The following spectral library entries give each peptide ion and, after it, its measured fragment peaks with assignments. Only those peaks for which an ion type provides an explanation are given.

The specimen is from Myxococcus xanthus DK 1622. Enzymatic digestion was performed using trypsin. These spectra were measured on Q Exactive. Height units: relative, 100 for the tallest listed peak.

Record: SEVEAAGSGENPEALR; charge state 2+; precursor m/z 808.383
1029.494/100 (y(10))
217.082/63 (b(2))
1100.533/61 (y(11))
1171.566/39 (y(12))
585.336/32 (y(5))
885.442/30 (y(8))
316.149/24 (b(3))
972.473/22 (y(9))
175.119/22 (y(1))
229.118/20 (int(EV))
445.192/19 (b(4))
1300.620/19 (y(13))
699.379/17 (y(6))
300.154/15 (int(VEA))
189.087/14 (a(2))
427.181/10 (b(4)-H2O)
516.229/5 (b(5))
201.124/5 (int(EV-CO))
157.134/5 (int(AL-CO))
498.222/5 (b(5)-H2O)
199.071/4 (b(2)-H2O)
359.240/4 (y(3))
828.414/4 (y(7))
470.190/4 (int(ENPE))
298.139/4 (b(3)-H2O)
185.129/4 (int(AL))
587.266/4 (b(6))
211.107/3 (int(EV-H2O))
227.104/3 (int(PE))
Assignment confidence: 0.99